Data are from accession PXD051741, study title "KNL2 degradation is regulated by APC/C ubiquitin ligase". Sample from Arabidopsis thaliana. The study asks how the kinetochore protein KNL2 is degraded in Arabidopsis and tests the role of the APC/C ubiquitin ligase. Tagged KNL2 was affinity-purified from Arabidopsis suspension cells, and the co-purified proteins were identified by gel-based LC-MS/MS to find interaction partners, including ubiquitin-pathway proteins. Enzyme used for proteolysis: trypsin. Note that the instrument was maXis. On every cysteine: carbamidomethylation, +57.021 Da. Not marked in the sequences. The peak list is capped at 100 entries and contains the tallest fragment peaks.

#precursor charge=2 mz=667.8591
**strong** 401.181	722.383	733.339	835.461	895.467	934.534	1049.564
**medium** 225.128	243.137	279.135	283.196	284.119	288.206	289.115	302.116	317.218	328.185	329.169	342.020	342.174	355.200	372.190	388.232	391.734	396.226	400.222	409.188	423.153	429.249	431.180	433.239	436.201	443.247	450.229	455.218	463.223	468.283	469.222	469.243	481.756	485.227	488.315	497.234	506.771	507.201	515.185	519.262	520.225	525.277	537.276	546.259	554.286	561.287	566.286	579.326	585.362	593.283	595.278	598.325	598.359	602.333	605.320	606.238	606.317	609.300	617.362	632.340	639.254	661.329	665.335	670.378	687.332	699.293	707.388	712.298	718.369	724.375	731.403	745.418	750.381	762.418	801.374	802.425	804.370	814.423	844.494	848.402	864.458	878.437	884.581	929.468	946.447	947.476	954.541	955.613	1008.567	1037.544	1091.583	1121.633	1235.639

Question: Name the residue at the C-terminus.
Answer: R, arginine.

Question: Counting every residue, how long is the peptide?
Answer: Peptide length = 11 residues.

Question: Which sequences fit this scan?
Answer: VWDVLLFEGTR (prob. 99%)

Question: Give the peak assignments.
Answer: 328.19 DVL internal; 401.18 b3; 525.28 y9^2; 609.30 y5; 722.38 y6; 835.46 y7; 934.53 y8; 1049.56 y9; 1235.64 y10

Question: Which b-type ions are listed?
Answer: b3.